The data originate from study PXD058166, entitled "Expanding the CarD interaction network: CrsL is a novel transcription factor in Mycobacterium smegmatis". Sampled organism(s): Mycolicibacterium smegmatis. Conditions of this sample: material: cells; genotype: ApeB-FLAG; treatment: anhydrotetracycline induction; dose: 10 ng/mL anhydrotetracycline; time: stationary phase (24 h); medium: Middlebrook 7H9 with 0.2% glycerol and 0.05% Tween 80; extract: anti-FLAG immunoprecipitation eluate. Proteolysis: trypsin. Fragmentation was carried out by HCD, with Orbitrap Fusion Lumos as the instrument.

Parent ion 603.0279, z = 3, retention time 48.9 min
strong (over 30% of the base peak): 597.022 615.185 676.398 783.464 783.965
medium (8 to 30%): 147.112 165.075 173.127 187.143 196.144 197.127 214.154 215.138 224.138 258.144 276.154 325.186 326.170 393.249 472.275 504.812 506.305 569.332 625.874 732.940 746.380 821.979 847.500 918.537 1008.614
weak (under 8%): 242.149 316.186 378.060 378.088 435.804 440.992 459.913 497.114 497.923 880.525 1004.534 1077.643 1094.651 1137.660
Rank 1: QLTITIEPIRGLPVEK (0.99)
Modified residues: none; Precursor error: +0.2 ppm; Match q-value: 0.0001; Organism: Mycolicibacterium smegmatis; Order taken from the database: Q1-L2, P8-L12, P13-V14
What each peak is:
  147.112 y1
  276.154 y2
  472.275 y4
  1008.614 y9
  504.812 y9^2
  1137.660 y10
  569.332 y10^2
  625.874 y11^2
  676.398 y12^2
  732.940 y13^2
  783.464 y14^2
  242.149 b2
  258.144 y2-H2O
  224.138 b2-H2O
  325.186 b3-H2O
  326.170 b3-NH3
  821.979 b15-H2O^2
  214.154 a2
  597.022 precursor-H2O^3
  187.143 internal LT-CO
  197.127 internal PV
  215.138 internal LT
  316.186 internal TIT
  783.965 y14^2 iso1